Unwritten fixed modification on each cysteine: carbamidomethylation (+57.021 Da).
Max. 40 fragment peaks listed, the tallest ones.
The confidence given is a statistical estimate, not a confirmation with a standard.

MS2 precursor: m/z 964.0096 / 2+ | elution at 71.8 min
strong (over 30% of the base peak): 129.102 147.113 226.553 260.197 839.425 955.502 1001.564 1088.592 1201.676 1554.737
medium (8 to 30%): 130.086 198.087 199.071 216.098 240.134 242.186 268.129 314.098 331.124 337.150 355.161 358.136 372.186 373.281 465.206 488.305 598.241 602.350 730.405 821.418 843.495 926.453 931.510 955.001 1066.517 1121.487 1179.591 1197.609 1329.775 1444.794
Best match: [-17.0265]-QGVSQDKLSGTIQNDILK 99%
Modifications: cyclisation to pyroglutamate on the N-terminus | Precursor error: -0.6 ppm | Backbone bonds with an ion: 14 of 17 | Protein match: methylmalonyl-CoA mutase (Ferpe_2025, H9UEX9) | Residues: 179-196 | Taxon: Fervidobacterium pennivorans | Residues whose order the peaks leave open: Q1-V3, G10-T11
Peak labels: y1 at 147.113, y2 at 260.197, y3 at 373.281, y4 at 488.305, y5 at 602.350, y6 at 730.405, y7 at 843.495, y9 at 1001.564, y10 at 1088.592, y11 at 1201.676, y12 at 1329.775, y13 at 1444.794, b3 at 268.129, b4 at 355.161, b6 at 598.241, b8 at 839.425, b9 at 926.453, b12 at 1197.609, b15 at 1554.737, y1-H2O at 129.102, y1-NH3 at 130.086, y2-H2O at 242.186, b4-H2O at 337.150, b5-H2O at 465.206, b8-H2O at 821.418, b11-H2O at 1066.517, b12-H2O at 1179.591, a3 at 240.134, parent-H2O^2+ at 955.001, parent-NH3^2+ at 955.502, internal-SQ-H2O at 198.087, internal-SQ at 216.098, internal-SQD at 331.124, internal-QND at 358.136, internal-QDK at 372.186

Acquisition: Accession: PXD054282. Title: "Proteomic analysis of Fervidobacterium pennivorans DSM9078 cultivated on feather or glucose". Source organism: Fervidobacterium pennivorans DSM 9078. Sample conditions: strain: DSM 9078; genome: CP003260. Peptides were produced with trypsin as the protease. Instrument = Orbitrap Exploris 480.